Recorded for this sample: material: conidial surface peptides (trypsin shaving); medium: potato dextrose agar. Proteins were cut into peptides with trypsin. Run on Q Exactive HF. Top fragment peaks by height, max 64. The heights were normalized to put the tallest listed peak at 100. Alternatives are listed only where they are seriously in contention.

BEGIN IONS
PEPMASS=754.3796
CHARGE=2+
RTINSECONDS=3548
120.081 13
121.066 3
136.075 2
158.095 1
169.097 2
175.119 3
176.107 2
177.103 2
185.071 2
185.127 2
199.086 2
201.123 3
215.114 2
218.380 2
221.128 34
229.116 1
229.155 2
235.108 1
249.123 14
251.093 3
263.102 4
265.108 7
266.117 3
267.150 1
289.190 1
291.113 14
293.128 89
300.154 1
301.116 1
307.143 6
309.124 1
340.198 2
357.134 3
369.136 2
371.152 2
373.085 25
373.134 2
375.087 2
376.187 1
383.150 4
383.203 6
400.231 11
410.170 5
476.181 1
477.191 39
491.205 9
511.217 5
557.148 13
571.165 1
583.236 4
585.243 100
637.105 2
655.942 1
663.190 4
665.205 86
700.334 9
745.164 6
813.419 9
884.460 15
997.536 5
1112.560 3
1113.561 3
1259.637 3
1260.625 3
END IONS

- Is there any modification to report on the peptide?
  None.

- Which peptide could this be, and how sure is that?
  TFFDIAIDGQPAGR [very high]

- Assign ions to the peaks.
  175.119,y(1)
400.231,y(4)
700.334,y(7)
813.419,y(8)
884.460,y(9)
997.536,y(10)
1112.560,y(11)
1259.637,y(12)
249.123,b(2)
511.217,b(4)
158.095,y(1)-NH3
215.114,y(2)-NH3
383.203,y(4)-NH3
221.128,a(2)
300.154,int(DIA)
301.116,int(DGQ)
376.187,int(FDI)
410.170,int(FFD)
120.081,immonium F
1113.561,y(11) iso1

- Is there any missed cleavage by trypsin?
  No.

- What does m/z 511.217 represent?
  m/z 511.217 is labelled b(4), which refers to the first 4 residues (TFFD), charge 1+.